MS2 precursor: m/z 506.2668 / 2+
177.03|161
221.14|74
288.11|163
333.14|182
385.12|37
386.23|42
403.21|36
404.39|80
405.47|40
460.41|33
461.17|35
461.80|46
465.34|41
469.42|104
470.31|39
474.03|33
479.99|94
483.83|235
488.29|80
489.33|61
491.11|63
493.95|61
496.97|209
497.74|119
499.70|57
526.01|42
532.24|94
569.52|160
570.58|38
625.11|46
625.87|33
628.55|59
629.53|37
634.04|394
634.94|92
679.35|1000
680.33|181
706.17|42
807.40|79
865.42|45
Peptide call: [+57.0215]-FKFEQQK
Est. probability: 80%
Also possible: -
Observed mass: 1010.519 Da
Ion assignments:
177.03|161 = a1
221.14|74 = n/a
288.11|163 = n/a
333.14|182 = b2
385.12|37 = y3-H2O
386.23|42 = y3-NH3
403.21|36 = y3
404.39|80 = y6++
405.47|40 = n/a
460.41|33 = n/a
461.17|35 = n/a
461.80|46 = n/a
465.34|41 = n/a
469.42|104 = n/a
470.31|39 = n/a
474.03|33 = n/a
479.99|94 = n/a
483.83|235 = n/a
488.29|80 = n/a
489.33|61 = n/a
491.11|63 = n/a
493.95|61 = n/a
496.97|209 = n/a
497.74|119 = n/a
499.70|57 = n/a
526.01|42 = n/a
532.24|94 = y4
569.52|160 = n/a
570.58|38 = n/a
625.11|46 = n/a
625.87|33 = n/a
628.55|59 = n/a
629.53|37 = n/a
634.04|394 = n/a
634.94|92 = n/a
679.35|1000 = y5
680.33|181 = y5 isotope
706.17|42 = n/a
807.40|79 = y6
865.42|45 = b6

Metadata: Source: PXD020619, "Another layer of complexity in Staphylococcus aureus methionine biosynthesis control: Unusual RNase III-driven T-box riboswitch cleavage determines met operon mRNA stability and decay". Taxonomy: Staphylococcus aureus subsp. aureus str. Newman. Experimental condition: strain: Newman; material: cells; medium: chemically defined medium without methionine; treatment: methionine addition after methionine deprivation; dose: 10 mM methionine; time: 60 min after methionine addition; method: Orbitrap Elite, label-free. Proteolytic enzyme: trypsin. Fragmentation used: CID. Low-resolution MS/MS; allow 0.5 m/z on fragment masses.